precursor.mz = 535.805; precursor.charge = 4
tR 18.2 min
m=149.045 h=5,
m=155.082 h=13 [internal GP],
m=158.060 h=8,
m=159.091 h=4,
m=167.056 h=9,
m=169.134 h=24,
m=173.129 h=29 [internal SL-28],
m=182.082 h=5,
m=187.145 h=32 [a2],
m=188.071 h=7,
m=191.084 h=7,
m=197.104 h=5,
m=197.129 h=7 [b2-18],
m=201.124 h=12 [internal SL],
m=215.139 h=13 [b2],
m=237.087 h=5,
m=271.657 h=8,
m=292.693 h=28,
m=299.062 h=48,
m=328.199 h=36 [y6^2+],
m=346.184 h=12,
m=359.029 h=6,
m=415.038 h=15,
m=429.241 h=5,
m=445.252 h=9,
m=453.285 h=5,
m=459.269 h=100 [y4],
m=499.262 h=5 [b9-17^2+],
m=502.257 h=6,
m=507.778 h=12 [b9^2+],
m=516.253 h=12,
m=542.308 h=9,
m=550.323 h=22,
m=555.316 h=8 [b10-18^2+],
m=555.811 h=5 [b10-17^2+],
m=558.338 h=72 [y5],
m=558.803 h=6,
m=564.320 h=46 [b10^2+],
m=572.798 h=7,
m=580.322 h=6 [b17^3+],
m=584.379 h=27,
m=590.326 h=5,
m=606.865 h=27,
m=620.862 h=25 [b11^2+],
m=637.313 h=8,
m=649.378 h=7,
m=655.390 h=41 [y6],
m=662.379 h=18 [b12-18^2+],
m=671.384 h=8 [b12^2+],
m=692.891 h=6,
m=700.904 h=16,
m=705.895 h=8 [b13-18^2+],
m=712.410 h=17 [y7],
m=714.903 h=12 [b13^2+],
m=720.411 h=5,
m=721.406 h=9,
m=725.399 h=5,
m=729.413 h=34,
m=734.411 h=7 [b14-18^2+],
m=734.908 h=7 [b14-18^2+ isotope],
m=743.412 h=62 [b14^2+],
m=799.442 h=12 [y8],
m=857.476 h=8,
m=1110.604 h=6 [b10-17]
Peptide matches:
#1 TLARSNQRSLITSGPVGRNL - 0.99
PTMs: none
Calculated mass: 2139.1872 Da
Share of listed intensity explained: 59%
Backbone bonds with an ion: 10 of 19
Taxon: Nitrospira moscoviensis

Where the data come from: Taxon: Nitrospira moscoviensis. Sample conditions: strain: M-1; genome: NZ_CP011801.1; material: cells; medium: NOB mineral salts medium with nitrite; setting: membrane bioreactor, steady state; extract: membrane protein fraction (DDM solubilised). The sample was digested using chymotrypsin. The instrument was Q Exactive.